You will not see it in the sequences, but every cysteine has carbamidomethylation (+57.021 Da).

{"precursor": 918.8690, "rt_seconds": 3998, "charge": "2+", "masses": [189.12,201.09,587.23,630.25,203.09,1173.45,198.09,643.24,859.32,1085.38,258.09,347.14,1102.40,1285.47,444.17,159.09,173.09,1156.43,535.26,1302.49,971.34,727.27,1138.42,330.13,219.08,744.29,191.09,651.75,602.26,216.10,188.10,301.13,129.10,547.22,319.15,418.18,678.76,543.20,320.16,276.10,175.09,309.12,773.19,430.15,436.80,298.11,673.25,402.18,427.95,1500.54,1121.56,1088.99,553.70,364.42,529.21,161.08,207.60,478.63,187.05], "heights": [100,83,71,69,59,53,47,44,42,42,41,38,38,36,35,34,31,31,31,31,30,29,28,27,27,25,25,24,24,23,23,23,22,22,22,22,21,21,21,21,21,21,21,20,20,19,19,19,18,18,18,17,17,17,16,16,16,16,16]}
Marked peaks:
159.09  imm. W
173.09  a2
175.09  internal MA-28
189.12  y2
191.09  internal SM-28
198.09  internal AGS-18
201.09  b2
203.09  internal MA
216.10  internal AGS
219.08  internal SM
258.09  internal GSM-18
276.10  internal GSM
301.13  internal NW
320.16  y3
330.13  b3
347.14  internal AGSM
430.15  internal DENA
444.17  b4
535.26  y6
602.26  a5
630.25  b5
727.27  b6-17
744.29  b6
859.32  b7
971.34  b8-17
1085.38  b9-17
1102.40  b9
1156.43  b10-17
1173.45  b10
1285.47  b11-17
1302.49  b11
1500.54  b14-17
Leading candidate: AEENWNDENAEAGSMAV
Match confidence: 0.99
PTMs: none | Elemental formula: C74H109N21O32S | Mass error: -1.8 ppm | Explained intensity: 66% | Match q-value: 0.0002 | Protein match: Ribosomal protein S5 (LOC113492600, Q4VM05) | Observed mass: 1835.723 Da

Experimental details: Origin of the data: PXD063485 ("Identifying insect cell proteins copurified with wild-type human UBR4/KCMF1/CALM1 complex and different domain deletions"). Species: Trichoplusia ni. Recorded for this sample: strain: High Five cells; material: purified recombinant human UBR4/KCMF1/CALM1 complex with copurified insect proteins; extract: HisTrap affinity and size-exclusion purification. Peptides were generated by digestion with Asp-N. MS/MS on Orbitrap Exploris 480, fragmentation by HCD.